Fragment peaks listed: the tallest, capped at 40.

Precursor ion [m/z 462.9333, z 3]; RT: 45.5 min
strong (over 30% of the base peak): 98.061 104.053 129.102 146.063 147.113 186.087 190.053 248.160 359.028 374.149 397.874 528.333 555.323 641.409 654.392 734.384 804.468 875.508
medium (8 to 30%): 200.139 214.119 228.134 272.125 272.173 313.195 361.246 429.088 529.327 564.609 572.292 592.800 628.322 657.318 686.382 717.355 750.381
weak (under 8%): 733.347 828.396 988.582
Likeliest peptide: ANVNLAYLGAKPR (99%)
Chemical formula: C62H103N19O17
Theoretical neutral mass: 1385.7779 Da
Cleavages seen: 7 of 12
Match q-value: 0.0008
Observed mass: 1385.778 Da
Order taken from the database: A1-N2, V3-N4, G9-K11, P12-R13
Fragment ions: 186.087 -> b2, 528.333 -> y5, 804.468 -> y7, 641.409 -> y6, 875.508 -> y8, 272.173 -> y2, 988.582 -> y9

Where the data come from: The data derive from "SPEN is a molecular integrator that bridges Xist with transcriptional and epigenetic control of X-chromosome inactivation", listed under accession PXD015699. Derived from Mus musculus. Sample conditions: material: nuclear extract; extract: GFP-trap immunoprecipitate. For digestion, trypsin was used. The instrument was Q Exactive HF-X, and the fragmentation method was HCD.